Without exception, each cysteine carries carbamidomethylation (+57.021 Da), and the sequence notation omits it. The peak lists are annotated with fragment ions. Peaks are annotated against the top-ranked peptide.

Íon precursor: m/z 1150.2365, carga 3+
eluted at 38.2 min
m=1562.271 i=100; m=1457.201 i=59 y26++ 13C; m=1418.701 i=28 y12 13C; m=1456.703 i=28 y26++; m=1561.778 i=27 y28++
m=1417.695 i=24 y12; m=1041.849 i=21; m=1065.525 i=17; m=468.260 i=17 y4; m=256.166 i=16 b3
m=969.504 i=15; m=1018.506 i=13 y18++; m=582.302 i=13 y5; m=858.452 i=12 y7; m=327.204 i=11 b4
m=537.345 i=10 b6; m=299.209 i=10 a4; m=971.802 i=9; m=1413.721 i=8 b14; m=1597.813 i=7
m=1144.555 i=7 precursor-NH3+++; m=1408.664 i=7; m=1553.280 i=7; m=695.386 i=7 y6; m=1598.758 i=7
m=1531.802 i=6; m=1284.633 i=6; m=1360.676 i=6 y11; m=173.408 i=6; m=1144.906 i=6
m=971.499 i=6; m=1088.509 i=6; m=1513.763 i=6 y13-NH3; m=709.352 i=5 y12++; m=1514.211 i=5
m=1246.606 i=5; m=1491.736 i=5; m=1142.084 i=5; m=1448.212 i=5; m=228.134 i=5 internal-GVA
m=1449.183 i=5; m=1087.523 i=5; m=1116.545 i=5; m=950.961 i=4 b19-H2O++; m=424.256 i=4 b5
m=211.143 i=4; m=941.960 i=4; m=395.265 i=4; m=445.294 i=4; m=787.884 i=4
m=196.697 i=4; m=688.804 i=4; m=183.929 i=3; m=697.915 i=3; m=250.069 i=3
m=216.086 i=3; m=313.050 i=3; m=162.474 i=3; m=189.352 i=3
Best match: VGVAPLPTFSGHSYPGYSTIGGW(+31.99)NLYINPHSK
Estimated confidence: 0.35
Precursor neutral mass: 3447.688 Da

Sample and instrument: This sample is of Ferrimicrobium acidiphilum DSM 19497 origin. Sample conditions: strain: DSM 19497; material: cells. Proteolytic enzyme: trypsin. The measurements used Orbitrap Fusion as the mass spectrometer and HCD for fragmentation.